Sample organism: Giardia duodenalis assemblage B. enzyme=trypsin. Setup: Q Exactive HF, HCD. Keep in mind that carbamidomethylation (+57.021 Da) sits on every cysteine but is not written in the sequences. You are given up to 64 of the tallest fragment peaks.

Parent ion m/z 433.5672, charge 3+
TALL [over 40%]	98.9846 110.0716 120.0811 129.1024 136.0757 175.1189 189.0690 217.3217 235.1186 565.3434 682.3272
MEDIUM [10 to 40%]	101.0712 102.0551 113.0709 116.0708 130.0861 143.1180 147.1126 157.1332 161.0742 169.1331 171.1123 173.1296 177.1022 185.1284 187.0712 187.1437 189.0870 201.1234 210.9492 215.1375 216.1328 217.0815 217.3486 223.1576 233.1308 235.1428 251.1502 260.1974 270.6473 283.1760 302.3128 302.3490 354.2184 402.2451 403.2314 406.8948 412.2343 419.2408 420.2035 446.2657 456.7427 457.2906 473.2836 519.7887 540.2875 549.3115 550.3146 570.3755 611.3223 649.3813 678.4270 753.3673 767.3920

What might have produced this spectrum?
M[+15.9949]IKDAIAHLDR
Reliability: high

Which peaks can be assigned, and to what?
- 110.07: imm H
- 175.12: y_1
- 540.29: y_4
- 270.65: y_4^2+
- 611.32: y_5
- 403.23: y_3
- 412.23: precursor-CH4SO^3+
- 519.79: y_9^2+
- 233.13: a_2

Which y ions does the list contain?
y1, y3, y4, y5 and y9.

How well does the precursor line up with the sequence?
The deviation from the calculated m/z of 433.5677 is -1.1 ppm.

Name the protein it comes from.
Beta-giardin (QR46_3382, A0A132NR71), residues 71 to 81 (shared; other genes: 5).